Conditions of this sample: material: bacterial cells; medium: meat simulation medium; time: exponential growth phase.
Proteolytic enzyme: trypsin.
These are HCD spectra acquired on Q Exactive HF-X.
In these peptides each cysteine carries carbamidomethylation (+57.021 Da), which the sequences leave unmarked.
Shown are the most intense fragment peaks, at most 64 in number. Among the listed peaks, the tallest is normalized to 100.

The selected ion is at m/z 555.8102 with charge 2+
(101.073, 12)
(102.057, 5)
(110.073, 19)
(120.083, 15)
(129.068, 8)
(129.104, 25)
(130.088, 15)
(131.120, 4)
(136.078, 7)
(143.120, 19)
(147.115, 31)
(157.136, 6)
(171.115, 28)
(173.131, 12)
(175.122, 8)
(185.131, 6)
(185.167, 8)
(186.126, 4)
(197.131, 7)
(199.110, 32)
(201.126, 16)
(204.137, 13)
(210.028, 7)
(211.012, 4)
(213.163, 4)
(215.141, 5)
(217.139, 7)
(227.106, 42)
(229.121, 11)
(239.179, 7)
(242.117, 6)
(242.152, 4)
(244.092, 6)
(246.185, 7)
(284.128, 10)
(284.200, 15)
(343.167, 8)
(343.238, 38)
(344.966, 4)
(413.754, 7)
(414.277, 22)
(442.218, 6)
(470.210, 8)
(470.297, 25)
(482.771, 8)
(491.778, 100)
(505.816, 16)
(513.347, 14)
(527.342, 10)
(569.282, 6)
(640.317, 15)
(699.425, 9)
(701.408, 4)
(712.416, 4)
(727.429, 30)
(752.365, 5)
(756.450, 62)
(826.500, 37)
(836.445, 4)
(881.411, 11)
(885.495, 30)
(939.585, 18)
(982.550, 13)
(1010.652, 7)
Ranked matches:
1. GAPEGWVAPVK - high
Mods: none; Mass error: +17.0 ppm; Matched intensity: 46%
Fragment ions: {"a_2": 101.073, "immonium E": 102.057, "b_2": 129.068, "y_1-H2O": 129.104, "y_1-NH3": 130.088, "y_1": 147.115, "y_2": 246.185, "int(PEG)": 284.128, "y_3": 343.238, "y_4": 414.277, "int(PEGW)": 470.210, "y_9-H2O++": 482.771, "y_9++": 491.778, "y_5": 513.347, "int(PEGWV)": 569.282, "int(PEGWVA)": 640.317, "y_6": 699.425, "y_7": 756.450, "y_8": 885.495, "y_9": 982.550}